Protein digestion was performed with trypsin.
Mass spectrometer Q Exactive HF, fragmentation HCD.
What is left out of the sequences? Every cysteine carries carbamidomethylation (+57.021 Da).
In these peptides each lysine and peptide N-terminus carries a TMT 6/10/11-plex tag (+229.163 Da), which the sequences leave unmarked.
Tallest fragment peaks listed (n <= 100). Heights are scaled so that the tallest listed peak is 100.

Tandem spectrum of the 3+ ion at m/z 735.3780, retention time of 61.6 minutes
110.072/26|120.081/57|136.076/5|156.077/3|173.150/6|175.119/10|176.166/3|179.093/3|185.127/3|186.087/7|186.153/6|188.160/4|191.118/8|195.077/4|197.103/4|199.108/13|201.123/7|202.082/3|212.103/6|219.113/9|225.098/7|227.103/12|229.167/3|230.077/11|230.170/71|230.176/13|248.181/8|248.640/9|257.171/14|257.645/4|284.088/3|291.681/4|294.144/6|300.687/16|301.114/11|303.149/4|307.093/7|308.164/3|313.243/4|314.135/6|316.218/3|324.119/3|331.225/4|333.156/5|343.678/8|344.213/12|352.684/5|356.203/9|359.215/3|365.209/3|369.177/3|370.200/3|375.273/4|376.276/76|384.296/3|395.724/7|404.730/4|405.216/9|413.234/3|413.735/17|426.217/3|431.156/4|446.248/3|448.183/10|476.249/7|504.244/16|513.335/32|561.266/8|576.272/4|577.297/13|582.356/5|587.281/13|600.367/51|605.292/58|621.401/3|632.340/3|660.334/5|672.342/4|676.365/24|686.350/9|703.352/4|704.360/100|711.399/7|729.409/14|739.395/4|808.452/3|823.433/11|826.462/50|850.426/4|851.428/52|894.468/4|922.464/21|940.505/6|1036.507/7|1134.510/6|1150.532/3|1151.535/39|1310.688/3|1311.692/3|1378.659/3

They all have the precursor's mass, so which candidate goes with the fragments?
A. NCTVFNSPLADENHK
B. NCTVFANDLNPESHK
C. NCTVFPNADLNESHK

Choice B (NCTVFANDLNPESHK). A count of matched b and y ions gives 8 for A, 19 for B and 12 for C.

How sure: high
Assignments: 110.072 -> H immonium; 120.081 -> F immonium; 186.087 -> AN internal; 191.118 -> FA-CO internal; 197.103 -> SH-CO internal; 199.108 -> PE-CO internal; 201.123 -> TV internal; 202.082 -> ND-CO internal; 212.103 -> NP internal; 219.113 -> FA internal; 225.098 -> SH internal; 227.103 -> PE internal; 230.077 -> ND internal; 230.170 -> whole tag; 257.171 -> y2(2+); 291.681 -> y3-H2O(2+); 300.687 -> y3(2+); 301.114 -> AND internal; 314.135 -> PES internal; 316.218 -> a1; 333.156 -> FAN internal; 344.213 -> b1; 356.203 -> y4-H2O(2+); 365.209 -> y4(2+); 376.276 -> y1; 404.730 -> y5-H2O(2+); 413.735 -> y5(2+); 448.183 -> FAND internal; 476.249 -> a2; 504.244 -> b2; 513.335 -> y2; 577.297 -> a3; 582.356 -> y3-H2O; 587.281 -> b3-H2O; 600.367 -> y3; 605.292 -> b3; 676.365 -> a4; 686.350 -> b4-H2O; 704.360 -> b4; 711.399 -> y4-H2O; 729.409 -> y4; 808.452 -> y5-H2O; 823.433 -> a5; 826.462 -> y5; 851.428 -> b5; 894.468 -> a6; 922.464 -> b6; 940.505 -> y6; 1036.507 -> b7; 1134.510 -> b8-NH3; 1151.535 -> b8; 1378.659 -> b10